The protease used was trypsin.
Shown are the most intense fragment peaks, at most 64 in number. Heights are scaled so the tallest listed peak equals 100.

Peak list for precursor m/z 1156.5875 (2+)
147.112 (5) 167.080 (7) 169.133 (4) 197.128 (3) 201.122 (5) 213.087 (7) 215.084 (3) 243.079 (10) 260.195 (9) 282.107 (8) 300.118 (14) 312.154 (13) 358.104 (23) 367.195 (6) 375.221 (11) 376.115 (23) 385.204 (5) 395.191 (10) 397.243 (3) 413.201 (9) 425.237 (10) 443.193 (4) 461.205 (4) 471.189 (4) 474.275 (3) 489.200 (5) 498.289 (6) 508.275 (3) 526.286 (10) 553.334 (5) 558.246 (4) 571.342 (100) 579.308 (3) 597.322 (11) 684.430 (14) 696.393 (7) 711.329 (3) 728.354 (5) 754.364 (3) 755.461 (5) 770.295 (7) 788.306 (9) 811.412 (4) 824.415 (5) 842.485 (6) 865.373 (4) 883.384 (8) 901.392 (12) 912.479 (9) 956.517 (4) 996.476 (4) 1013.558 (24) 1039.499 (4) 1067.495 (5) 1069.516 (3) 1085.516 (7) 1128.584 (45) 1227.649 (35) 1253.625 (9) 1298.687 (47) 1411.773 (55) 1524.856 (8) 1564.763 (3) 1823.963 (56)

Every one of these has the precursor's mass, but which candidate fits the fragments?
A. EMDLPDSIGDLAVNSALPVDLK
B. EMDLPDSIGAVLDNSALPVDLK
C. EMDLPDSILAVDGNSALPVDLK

(C)

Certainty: high, 99%
Fragment assignments: y1 +K = 147.11 | y2 +L = 260.20 | y3 +D = 375.22 | y5 +PV = 571.34 | y6 +L = 684.43 | y7 +A = 755.46 | y8 +S = 842.49 | y10 +GN = 1013.56 | y11 +D = 1128.58 | y12 +V = 1227.65 | y13 +A = 1298.69 | y14 +L = 1411.77 | y15 +I = 1524.86 | y18 +PDS = 1823.96 | y18^2 = 912.48 | b3 +EMD = 376.12 | b4 +L = 489.20 | b7 +PDS = 788.31 | b8 +I = 901.39 | b10 +LA = 1085.52 | y5-H2O = 553.33 | b2-H2O = 243.08 | b3-H2O = 358.10 | b4-H2O = 471.19 | b7-H2O = 770.30 | b8-H2O = 883.38 | b10-H2O = 1067.50 | a4 = 461.21 | internal PV-CO = 169.13 | internal PV = 197.13 | internal SI = 201.12 | internal PD = 213.09 | internal PDS-H2O = 282.11 | internal PDS = 300.12 | internal PVD = 312.15 | internal LPDS = 413.20 | internal LPVD = 425.24 | internal PDSIL = 526.29 | internal PDSILA = 597.32